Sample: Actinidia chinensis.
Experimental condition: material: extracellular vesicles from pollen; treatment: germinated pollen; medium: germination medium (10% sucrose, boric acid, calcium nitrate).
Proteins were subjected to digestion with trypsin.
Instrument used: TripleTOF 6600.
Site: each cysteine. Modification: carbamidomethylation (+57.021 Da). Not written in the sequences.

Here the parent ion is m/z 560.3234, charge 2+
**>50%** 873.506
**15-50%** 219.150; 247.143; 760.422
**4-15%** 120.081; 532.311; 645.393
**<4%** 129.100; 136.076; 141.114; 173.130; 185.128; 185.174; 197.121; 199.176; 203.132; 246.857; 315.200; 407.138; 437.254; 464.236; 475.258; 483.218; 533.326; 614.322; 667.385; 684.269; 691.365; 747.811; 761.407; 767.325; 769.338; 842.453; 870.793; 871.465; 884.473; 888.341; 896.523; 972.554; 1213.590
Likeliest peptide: FVLDIGNTLK (tentative, 50%) / FVIDIGNTLK (tentative, 50%)
Mass alone cannot separate the I and L versions.
Fragment annotation, taking the likeliest candidate: Imm-F (120.081), a_2 (219.150), b_2 (247.143), y_8++ (437.254), b_4 (475.258), y_5 (532.311), y_6 (645.393), y_7 (760.422), b_8-H2O (842.453), y_8 (873.506), y_9 (972.554)